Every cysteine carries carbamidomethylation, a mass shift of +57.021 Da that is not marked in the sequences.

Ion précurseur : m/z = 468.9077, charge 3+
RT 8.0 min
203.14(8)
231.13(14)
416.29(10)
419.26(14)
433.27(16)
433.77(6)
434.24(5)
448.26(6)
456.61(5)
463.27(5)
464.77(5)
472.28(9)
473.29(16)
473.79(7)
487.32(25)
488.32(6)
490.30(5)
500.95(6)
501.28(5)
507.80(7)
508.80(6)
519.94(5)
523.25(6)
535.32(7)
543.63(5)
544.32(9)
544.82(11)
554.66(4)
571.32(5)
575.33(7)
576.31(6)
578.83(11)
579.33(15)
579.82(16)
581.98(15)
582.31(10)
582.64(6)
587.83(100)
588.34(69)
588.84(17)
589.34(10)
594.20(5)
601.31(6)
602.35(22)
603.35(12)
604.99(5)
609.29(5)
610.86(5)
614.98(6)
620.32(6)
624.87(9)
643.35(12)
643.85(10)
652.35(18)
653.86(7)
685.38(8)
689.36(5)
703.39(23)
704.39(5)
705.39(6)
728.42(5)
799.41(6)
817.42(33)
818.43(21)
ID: TESAAKNTDAVRAA - almost certain
Modified residues: none | Molecular formula: C56H97N19O23 | Theoretical neutral mass: 1403.7005 Da | Mass error: +0.6 ppm | Intensity explained: 54% | Cleavages seen: 9 of 13 | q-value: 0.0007 | Source protein: Neurofilament light polypeptide (NEFL, P07196) | Position in protein: 288-301 | Taxon: Homo sapiens | Peptide ends: one end was not made by the enzyme
What each peak is:
a2 203.14
b2 231.13
y4 416.29
y9++ 473.29
y5 487.32
y5 M+1 488.32
y11++ 544.32
b6-NH3 571.32
y12-H2O++ 578.83
y12++ 587.83
b6 588.34
y6 602.35
y13-H2O++ 643.35
y13++ 652.35
y7 703.39
y7 M+1 704.39
y8 817.42
y8 M+1 818.43

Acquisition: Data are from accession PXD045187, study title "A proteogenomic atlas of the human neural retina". Species of origin: Homo sapiens. Recorded for this sample: material: neural retina; clinical group: healthy (no visual impairment). Digestion enzyme: chymotrypsin. Instrument: timsTOF Pro 2. The fragment scans are low resolution (about ±0.5 m/z).